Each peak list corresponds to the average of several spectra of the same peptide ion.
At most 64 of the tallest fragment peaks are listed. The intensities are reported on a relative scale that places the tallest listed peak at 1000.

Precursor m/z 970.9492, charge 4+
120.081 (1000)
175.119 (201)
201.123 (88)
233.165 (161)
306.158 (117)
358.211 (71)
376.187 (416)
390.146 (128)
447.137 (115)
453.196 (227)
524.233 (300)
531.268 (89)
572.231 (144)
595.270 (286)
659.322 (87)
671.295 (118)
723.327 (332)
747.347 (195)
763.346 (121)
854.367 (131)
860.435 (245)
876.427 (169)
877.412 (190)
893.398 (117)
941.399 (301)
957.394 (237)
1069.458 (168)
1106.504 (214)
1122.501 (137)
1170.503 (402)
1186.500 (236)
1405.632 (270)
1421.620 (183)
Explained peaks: 175.119 [y1+], 306.158 [y2+], 453.196 [y3+], 524.233 [y4+], 595.270 [y5+], 723.327 [y6+], 854.367 [y7+], 941.399 [y8+], 1069.458 [y9+], 1170.503 [y10+], 763.346 [b7+], 876.427 [b8+], 1421.620 [b13+], 531.268 [y5-CH4SO+], 659.322 [y6-CH4SO+], 877.412 [y8-CH4SO+], 1106.504 [y10-CH4SO+], 201.123 [internal-VT], 358.211 [internal-PFL], 376.187 [internal-FID], 447.137 [internal-DSED], 120.081 [immonium F]
Interpretation: SGM[Oxidation]NPFLLDSEDVFIDLLTDSGTGAVTQSMQAAM[Oxidation]MR
Conf.: leaning
Alternatives: SGM[Oxidation]NPFLLDSEDVFIDLLTDSGTGAVTQSMQAAMM[Oxidation]R (doubtful)
From protein: Tryptophanase (tnaA, P0A853)
Protein positions: 34-69
Species: Escherichia coli

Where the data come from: Biological source: Escherichia coli. MS2 fragmentation method: HCD.